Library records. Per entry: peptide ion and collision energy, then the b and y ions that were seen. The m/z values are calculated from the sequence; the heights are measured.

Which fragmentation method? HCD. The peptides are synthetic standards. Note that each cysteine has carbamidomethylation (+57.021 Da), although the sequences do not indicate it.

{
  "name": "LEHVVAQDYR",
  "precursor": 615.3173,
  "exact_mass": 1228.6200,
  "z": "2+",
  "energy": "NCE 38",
  "mz_values": [175.12, 243.13, 338.18, 380.19, 453.21, 479.26, 494.25, 578.33, 581.27, 649.37, 652.30, 751.37, 850.44, 987.50],
  "intensity_values": [529, 20, 999, 569, 30, 100, 60, 20, 70, 10, 250, 649, 400, 70],
  "assignment": ["y1", "b2", "y2", "b3", "y3", "b4", "y8(2+)", "b5", "y4", "b6", "y5", "y6", "y7", "y8"]
}

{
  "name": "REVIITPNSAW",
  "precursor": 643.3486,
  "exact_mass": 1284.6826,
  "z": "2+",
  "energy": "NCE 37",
  "mz_values": [205.10, 276.13, 286.15, 356.72, 385.22, 498.30, 505.79, 574.26, 611.39, 675.31, 712.44, 923.53, 1010.56, 1081.60],
  "intensity_values": [519, 120, 30, 60, 70, 260, 30, 80, 490, 30, 999, 170, 160, 200],
  "assignment": ["y1", "y2", "b2", "b6(2+)", "b3", "b4", "b9(2+)", "y5", "b5", "y6", "b6", "b8", "b9", "b10"]
}

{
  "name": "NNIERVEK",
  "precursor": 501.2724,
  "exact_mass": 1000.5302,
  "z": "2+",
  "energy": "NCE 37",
  "mz_values": [147.11, 229.09, 276.16, 342.18, 387.23, 444.25, 531.32, 627.32, 660.37, 773.45, 855.43, 887.49],
  "intensity_values": [879, 649, 100, 140, 160, 150, 210, 290, 999, 829, 160, 100],
  "assignment": ["y1", "b2", "y2", "b3", "y6(2+)", "y7(2+)", "y4", "b5", "y5", "y6", "b7", "y7"]
}

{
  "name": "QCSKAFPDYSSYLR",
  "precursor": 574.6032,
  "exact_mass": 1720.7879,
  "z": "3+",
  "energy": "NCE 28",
  "mz_values": [175.12, 269.65, 288.20, 289.10, 313.17, 361.67, 394.70, 410.19, 451.27, 467.71, 500.74, 504.22, 538.30, 549.24, 625.33, 673.84, 717.36, 722.33, 788.39, 797.37, 903.42, 934.41, 1000.47, 1147.54, 1218.58],
  "intensity_values": [90, 10, 80, 60, 40, 20, 60, 10, 200, 30, 799, 20, 639, 20, 999, 20, 130, 100, 529, 80, 360, 30, 330, 30, 30],
  "assignment": ["y1", "y4(2+)", "y2", "b2", "y5(2+)", "b6(2+)", "y6(2+)", "b7(2+)", "y3", "b8(2+)", "y8(2+)", "b4", "y4", "b9(2+)", "y5", "y11(2+)", "y12(2+)", "b6", "y6", "y13(2+)", "y7", "b8", "y8", "y9", "y10"]
}

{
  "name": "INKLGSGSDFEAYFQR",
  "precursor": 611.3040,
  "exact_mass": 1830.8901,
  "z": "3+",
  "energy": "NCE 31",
  "mz_values": [175.12, 228.13, 303.18, 307.16, 356.23, 436.73, 450.25, 469.31, 526.33, 613.31, 684.35, 757.42, 802.89, 813.39, 859.91, 872.45, 960.46, 1019.52, 1075.48, 1148.56, 1219.60, 1363.59, 1476.68],
  "intensity_values": [140, 80, 130, 20, 50, 50, 400, 80, 10, 609, 999, 10, 60, 480, 70, 220, 160, 80, 40, 20, 50, 40, 20],
  "assignment": ["y1", "b2", "y2", "y4(2+)", "b3", "b9(2+)", "y3", "b4", "b5", "y4", "y5", "b8", "y14(2+)", "y6", "y15(2+)", "b9", "y7", "b10", "y8", "b11", "b12", "y12", "y13"]
}

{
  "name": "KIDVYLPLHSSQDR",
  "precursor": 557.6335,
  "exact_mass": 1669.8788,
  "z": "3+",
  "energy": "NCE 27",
  "mz_values": [175.12, 242.19, 357.21, 365.17, 366.72, 415.24, 418.20, 456.28, 470.24, 505.24, 526.78, 540.32, 583.83, 592.27, 608.31, 619.34, 657.84, 715.36, 729.33, 732.43, 748.89, 771.90, 842.41, 939.46, 942.57, 1052.55, 1215.61],
  "intensity_values": [121, 91, 76, 484, 15, 45, 15, 45, 545, 121, 182, 182, 61, 575, 272, 91, 227, 999, 303, 272, 76, 500, 61, 454, 212, 30, 30],
  "assignment": ["y1", "b2", "b3", "y6(2+)", "b6(2+)", "b7(2+)", "y3", "b4", "y8(2+)", "y4", "y9(2+)", "b9(2+)", "b10(2+)", "y5", "y10(2+)", "b5", "y11(2+)", "y12(2+)", "y6", "b6", "b13(2+)", "y13(2+)", "y7", "y8", "b8", "y9", "y10"]
}